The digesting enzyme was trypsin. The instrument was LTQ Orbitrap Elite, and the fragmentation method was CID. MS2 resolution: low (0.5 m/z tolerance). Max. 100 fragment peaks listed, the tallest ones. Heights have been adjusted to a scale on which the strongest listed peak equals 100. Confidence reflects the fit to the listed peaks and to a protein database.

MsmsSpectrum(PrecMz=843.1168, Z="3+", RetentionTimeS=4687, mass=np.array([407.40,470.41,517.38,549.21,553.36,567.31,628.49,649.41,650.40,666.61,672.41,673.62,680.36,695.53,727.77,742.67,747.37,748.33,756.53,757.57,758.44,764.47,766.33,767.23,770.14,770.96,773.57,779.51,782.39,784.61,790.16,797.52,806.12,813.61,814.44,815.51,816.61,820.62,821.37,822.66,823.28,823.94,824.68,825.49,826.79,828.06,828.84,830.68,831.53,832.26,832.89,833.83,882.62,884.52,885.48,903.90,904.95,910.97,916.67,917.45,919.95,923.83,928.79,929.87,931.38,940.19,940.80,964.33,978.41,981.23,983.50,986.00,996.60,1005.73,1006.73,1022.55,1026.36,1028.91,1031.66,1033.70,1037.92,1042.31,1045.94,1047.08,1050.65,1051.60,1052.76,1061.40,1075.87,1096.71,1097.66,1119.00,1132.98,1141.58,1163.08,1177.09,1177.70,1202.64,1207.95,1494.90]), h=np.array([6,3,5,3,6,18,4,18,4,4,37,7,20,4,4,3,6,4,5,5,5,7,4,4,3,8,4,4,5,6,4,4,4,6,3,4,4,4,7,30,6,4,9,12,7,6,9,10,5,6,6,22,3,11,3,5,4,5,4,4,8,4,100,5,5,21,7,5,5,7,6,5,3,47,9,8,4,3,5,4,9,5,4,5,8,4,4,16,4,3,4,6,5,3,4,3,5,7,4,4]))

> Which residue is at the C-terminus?
R, arginine.

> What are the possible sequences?
SALREDPDVILVGELRDLETMR
ID confidence: 0.99

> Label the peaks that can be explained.
y3 407.40
y5 649.41
y5 iso1 650.40
b6 672.41
y14^2 822.66
b8 884.52
b8 iso1 885.48
y16^2 928.79
b17^2 940.19
b9 983.50
y8 1033.70
b19^2 1061.40
b10 1096.71
b14 1494.90